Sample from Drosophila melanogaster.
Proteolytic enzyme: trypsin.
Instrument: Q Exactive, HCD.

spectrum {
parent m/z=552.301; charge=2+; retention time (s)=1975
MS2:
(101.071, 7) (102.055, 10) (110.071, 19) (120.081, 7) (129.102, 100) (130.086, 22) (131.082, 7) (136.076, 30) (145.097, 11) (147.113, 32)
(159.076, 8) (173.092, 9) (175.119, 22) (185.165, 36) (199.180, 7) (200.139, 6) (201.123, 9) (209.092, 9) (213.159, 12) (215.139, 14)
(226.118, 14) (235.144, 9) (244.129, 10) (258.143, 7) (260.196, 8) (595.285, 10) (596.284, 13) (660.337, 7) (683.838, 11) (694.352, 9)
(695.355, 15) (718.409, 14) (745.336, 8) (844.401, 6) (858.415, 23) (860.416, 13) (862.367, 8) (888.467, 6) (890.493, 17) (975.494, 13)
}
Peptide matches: {"KSADVEDVIK": "very high"}
Calculated monoisotopic mass: 1102.5870 Da; Explained intensity: 34%; Cleavages seen: 5 of 9; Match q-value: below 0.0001; Protein match: DNA damage-binding protein 1 (pic, Q9XYZ5); Species: Drosophila melanogaster; Stretches of unproven order: A3-D7
Assignments:
147.113,y1
260.196,y2
888.467,y8
975.494,y9
745.336,b7
844.401,b8
129.102,y1-18
130.086,y1-17
102.055,imm(E)